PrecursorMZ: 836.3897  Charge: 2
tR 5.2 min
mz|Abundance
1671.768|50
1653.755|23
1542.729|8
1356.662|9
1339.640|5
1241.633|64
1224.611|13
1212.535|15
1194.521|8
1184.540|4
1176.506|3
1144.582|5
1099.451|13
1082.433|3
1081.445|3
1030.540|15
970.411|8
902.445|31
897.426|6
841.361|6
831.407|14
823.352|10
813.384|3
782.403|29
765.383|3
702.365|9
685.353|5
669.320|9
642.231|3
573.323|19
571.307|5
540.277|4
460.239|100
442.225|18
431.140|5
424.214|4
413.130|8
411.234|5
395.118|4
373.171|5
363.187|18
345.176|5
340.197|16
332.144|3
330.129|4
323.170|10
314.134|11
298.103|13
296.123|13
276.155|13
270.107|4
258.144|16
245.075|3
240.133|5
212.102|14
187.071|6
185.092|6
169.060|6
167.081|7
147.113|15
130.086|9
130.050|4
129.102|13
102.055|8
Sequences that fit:
* EGEDPNKAEELPSEK | almost certain
PTMs: none | Molecular formula: C69H110N18O30 | Precursor error: +0.8 ppm | Intensity explained: 85% | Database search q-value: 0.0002 | Observed mass: 1670.765 Da | Residues whose order the peaks leave open: none
Annotation: a1 102.055, y1-H2O 129.102, y1-NH3 130.086, y1 147.113, internal PS-H2O 167.081, b2-H2O 169.060, internal PS 185.092, b2 187.071, internal PN 212.102, internal ED 245.075, y2-H2O 258.144, y2 276.155, internal PSE-H2O 296.123, b3-H2O 298.103, internal PSE 314.134, internal AEE 330.129, internal PNK 340.197, y3-H2O 345.176, y3 363.187, internal PNKA 411.234, b4-H2O 413.130, b4 431.140, y4-H2O 442.225, y4 460.239, internal PNKAE 540.277, y5 573.323, b6 642.231, internal PNKAEE 669.320, y6 702.365, b8-H2O 823.352, y7 831.407, b8 841.361, y8 902.445, b9 970.411, y9 1030.540, b10-H2O 1081.445, b10-NH3 1082.433, b10 1099.451, y10 1144.582, a11 1184.540, b11-H2O 1194.521, b11 1212.535, y11-NH3 1224.611, y11 1241.633, y12-NH3 1339.640, y12 1356.662, y14 1542.729, precursor 1671.768

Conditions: Proteolysis was carried out with trypsin. The data come from Orbitrap Fusion Lumos.